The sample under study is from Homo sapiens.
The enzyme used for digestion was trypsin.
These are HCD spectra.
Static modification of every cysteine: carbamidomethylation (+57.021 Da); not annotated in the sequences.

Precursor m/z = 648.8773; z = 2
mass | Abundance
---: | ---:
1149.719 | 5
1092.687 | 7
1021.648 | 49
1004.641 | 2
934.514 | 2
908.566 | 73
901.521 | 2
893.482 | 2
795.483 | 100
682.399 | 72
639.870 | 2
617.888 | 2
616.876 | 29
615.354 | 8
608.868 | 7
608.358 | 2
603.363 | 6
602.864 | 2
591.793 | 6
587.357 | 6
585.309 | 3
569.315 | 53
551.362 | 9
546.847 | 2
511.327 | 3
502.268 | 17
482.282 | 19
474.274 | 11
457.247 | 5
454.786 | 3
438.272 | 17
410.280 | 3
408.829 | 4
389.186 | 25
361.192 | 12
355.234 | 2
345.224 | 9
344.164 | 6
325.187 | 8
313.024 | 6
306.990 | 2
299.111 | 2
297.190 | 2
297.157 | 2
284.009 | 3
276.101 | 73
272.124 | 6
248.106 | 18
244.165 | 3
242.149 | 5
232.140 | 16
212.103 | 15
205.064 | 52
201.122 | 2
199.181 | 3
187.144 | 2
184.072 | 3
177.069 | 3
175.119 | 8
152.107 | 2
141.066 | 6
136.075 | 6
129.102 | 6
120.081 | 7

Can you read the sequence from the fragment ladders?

The precursor has m/z 648.8773 and charge 2+, which gives a neutral mass of 1295.740 Da.

y ions in order from the C-terminus, measured from water plus a proton (19.018):
y1 175.119: +156.101 = R
y2 232.140: +57.021 = G
y3 345.224: +113.084 = L/I
y4 482.282: +137.058 = H
y5 569.315: +87.033 = S
y6 682.399: +113.084 = L/I
y7 795.483: +113.084 = L/I
y8 908.566: +113.083 = L/I
y9 1021.648: +113.082 = L/I
y10 1092.687: +71.039 = A
y11 1149.719: +57.032 = G
Mass difference, last y ion to MH+: 147.03 = M(+15.99)

b series read N-terminus first; origin at a proton (1.007):
b2 205.064: +204.057 = a mass that would fit G + M(+15.99)
b3 276.101: +71.037 = A
b4 389.186: +113.085 = L/I
b5 502.268: +113.082 = L/I
b6 615.354: +113.086 = L/I

Peptide: M(ox)GALLLLSHLGR | calculated mass: 1295.738 Da. The masses do not tell L from I, so that choice is not read from the ladders.

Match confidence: very strong
Ions assigned: b2-CH4SO (141.07), y1 (175.12), a2 (177.07), LS internal (201.12), b2 (205.06), b3-CH4SO (212.10), y2 (232.14), GAL internal (242.15), a3 (248.11), b3 (276.10), b4-CH4SO (325.19), y3 (345.22), GALL internal (355.23), a4 (361.19), b4 (389.19), b5-CH4SO (438.27), y8²⁺ (454.79), a5 (474.27), y4 (482.28), b5 (502.27), y9²⁺ (511.33), y10²⁺ (546.85), y5 (569.32), a6 (587.36), b6 (615.35), precursor-CH4SO²⁺ (616.88), precursor-H2O²⁺ (639.87), y6 (682.40), y7 (795.48), y8 (908.57), b9-H2O (934.51), y9 (1021.65), y10 (1092.69), y11 (1149.72)